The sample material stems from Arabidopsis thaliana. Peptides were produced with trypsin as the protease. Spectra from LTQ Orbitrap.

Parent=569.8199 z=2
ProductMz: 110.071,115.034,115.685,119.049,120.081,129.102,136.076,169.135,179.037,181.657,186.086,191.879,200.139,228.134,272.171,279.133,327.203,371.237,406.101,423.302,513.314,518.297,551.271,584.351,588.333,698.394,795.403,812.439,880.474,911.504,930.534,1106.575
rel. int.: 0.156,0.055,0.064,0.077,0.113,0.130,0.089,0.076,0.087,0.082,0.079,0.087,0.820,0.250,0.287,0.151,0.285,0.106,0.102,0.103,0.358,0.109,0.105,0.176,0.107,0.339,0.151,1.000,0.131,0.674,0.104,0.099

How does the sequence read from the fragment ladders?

The precursor at m/z 569.8199 with charge 2+ has a neutral mass of 1137.625 Da.

y-ion ladder, read starting at the C-terminus, from H2O plus a proton (19.018):
y2 272.171: +253.153 = perhaps P + R (order unknown)
y3 371.237: +99.066 = V
y5 513.314: +142.077 = tentatively A + A
y6 584.351: +71.037 = A
y7 698.394: +114.043 = N
y8 812.439: +114.045 = N
y9 911.504: +99.065 = V
Remaining mass between the last y ion and MH+: 227.13 = perhaps A + R, or L/I + N, or Q + V (order unknown)

b series (read from the N-terminus; start 1.007, a proton):
b2 228.134: +227.127 = perhaps A + R, or L/I + N, or Q + V (order unknown)
b3 327.203: +99.069 = V

From these steps alone: [227.127]VNNA[142.077]V[253.153].

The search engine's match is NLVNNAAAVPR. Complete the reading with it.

227.127 = NL (calculated 227.127)
142.077 = AA (calculated 142.074)
253.153 = PR (calculated 253.154)
The peptide's calculated mass is 1137.625 Da.

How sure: 0.99
Annotated peaks: y2 at 272.171, y3 at 371.237, y5 at 513.314, y6 at 584.351, y7 at 698.394, y8 at 812.439, y9 at 911.504, b2 at 228.134, b3 at 327.203, y8-NH3 at 795.403, a2 at 200.139, int NA at 186.086